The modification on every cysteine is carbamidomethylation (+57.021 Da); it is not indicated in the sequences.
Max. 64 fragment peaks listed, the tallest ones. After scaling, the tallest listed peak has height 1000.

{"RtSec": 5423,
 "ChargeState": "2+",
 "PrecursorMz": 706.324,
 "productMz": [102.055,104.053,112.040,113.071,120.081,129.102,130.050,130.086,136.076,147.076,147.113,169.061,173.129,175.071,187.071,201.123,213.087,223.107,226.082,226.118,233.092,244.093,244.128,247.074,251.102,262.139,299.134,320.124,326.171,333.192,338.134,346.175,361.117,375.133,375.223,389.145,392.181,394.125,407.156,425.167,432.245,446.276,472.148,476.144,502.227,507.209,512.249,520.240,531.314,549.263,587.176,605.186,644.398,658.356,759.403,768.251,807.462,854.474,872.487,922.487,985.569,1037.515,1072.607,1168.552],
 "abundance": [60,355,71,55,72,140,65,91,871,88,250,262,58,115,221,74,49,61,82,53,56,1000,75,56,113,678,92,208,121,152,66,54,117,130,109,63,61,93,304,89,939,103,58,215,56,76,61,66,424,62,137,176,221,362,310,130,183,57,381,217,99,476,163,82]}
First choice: [Acetyl]-SGGMDDYLVGIDK (prob. 0.99)
PTMs: acetylation on the N-terminus
Molecular formula: C60H94N14O23S
Calculated monoisotopic mass: 1410.6337 Da
Backbone bonds with an ion: 12 of 12
From protein: Uncharacterized protein (GL50803_0017249, A8BAF5)
Observed mass: 1410.633 Da
Stretches of unproven order: none
What each peak is: y1 +K (147.113) | y2 +D (262.139) | y3 +I (375.223) | y4 +G (432.245) | y5 +V (531.314) | y6 +L (644.398) | y7 +Y (807.462) | y8 +D (922.487) | y9 +D (1037.515) | y10 +M (1168.552) | b1 +[Acetyl]-S (130.050) | b2 +G (187.071) | b3 +G (244.093) | b4 +M (375.133) | b6 +DD (605.186) | b7 +Y (768.251) | y1-H2O (129.102) | y1-NH3 (130.086) | y2-H2O (244.128) | b2-H2O (169.061) | b3-H2O (226.082) | b5-H2O (472.148) | b6-H2O (587.176) | a1 (102.055) | int(MD) (247.074) | int(GGMD) (361.117) | int(DYL) (392.181) | int(DDY) (394.125) | int(DDYL) (507.209) | Imm-M (104.053) | Imm-Y (136.076)

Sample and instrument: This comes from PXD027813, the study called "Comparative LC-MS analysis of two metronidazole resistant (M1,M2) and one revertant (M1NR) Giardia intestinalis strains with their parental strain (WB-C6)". Species of origin: Giardia lamblia ATCC 50803. The sample: material: trophozoite cells; medium: TYI-S-33; strain: WB-C6; genotype: parental, metronidazole sensitive. The proteins were cleaved with trypsin. For these measurements the instrument was Q Exactive Plus and fragmentation was done by HCD.